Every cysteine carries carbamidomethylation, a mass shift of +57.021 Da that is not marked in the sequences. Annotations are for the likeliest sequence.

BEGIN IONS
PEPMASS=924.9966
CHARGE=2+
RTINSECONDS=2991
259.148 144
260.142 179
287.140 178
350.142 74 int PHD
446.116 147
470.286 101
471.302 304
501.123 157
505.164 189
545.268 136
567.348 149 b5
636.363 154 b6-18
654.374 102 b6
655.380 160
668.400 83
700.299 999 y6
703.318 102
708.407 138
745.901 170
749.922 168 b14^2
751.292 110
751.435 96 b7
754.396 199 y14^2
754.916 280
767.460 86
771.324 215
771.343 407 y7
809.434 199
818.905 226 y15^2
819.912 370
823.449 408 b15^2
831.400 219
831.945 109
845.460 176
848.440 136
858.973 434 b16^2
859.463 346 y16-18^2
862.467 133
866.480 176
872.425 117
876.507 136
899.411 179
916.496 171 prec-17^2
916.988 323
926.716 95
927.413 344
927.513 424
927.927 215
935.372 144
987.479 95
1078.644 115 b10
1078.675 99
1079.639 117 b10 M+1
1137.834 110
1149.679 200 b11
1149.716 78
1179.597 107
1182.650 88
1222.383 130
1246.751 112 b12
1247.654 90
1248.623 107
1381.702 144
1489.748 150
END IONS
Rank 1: LVEKPSPLTLAPHDFAN - 0.99
Mods: none
Theoretical neutral mass: 1847.9781 Da
Precursor error: +0.3 ppm
Explained intensity: 37%
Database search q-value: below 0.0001
Neutral mass: 1847.979 Da
Termini: one end was not made by the enzyme

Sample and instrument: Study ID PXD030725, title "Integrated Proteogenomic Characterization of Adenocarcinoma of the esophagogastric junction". Origin (species): Homo sapiens. Sample details: material: esophagogastric junction tissue. The proteins underwent trypsin digestion. Mass spectrometer used: autoflex.